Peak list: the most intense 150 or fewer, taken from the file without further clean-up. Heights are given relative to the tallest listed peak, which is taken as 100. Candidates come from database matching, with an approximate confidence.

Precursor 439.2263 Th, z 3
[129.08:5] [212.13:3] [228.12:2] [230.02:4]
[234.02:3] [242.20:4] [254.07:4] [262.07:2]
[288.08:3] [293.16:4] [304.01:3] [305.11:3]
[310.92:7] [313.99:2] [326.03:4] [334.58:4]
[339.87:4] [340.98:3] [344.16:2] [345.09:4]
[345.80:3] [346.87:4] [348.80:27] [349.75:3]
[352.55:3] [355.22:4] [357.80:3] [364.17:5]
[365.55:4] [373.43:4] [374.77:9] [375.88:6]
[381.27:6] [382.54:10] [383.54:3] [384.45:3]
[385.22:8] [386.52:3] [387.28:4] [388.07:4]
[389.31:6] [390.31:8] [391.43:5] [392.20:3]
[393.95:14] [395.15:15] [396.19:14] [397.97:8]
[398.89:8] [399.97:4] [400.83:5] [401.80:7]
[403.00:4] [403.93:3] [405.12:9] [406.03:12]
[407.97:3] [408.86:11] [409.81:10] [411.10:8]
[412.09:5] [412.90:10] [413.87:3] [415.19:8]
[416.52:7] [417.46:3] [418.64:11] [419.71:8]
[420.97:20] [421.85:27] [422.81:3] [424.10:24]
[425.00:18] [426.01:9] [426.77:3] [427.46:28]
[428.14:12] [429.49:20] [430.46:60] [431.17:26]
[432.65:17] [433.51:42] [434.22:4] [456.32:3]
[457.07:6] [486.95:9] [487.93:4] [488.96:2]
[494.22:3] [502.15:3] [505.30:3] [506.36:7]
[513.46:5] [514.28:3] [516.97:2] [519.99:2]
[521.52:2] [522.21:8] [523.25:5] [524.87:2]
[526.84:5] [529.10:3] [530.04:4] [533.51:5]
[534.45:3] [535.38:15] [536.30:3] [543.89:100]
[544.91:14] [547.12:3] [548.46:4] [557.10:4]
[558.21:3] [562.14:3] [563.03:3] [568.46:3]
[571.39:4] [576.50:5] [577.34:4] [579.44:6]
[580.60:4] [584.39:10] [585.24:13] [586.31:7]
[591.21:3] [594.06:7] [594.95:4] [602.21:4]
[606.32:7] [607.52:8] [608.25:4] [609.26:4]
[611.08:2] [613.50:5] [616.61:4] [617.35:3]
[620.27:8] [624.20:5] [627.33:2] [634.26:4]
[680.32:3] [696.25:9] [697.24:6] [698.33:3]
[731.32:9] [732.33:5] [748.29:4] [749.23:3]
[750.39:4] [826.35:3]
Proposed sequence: TKNFESGKNYK
Conf.: very high, 99%
Modifications: none
Molecular formula: C58H90N16O19
Calculated monoisotopic mass: 1314.6568 Da
Mass error: +0.2 ppm
Intensity explained: 22%
Bond coverage: 6 of 10
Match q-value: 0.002
Species: Mus musculus
Peak assignments: b3 = 344.16; y6++ = 348.80; b7++ = 382.54; y3 = 424.10; parent-H2O+++ = 433.51; y8++ = 486.95; y9++ = 543.89; b10++ = 585.24; b5 = 620.27; y6 = 696.25

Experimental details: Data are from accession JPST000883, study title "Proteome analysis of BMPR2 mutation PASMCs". The material is from Mus musculus. Sample conditions: material: pulmonary artery smooth muscle cells; genotype: BMPR2 mutant, PERK conditional knockout; treatment: hypoxia. Proteins were cut into peptides with trypsin. Measured on Orbitrap Fusion ETD. Fragment tolerance: 0.5 m/z.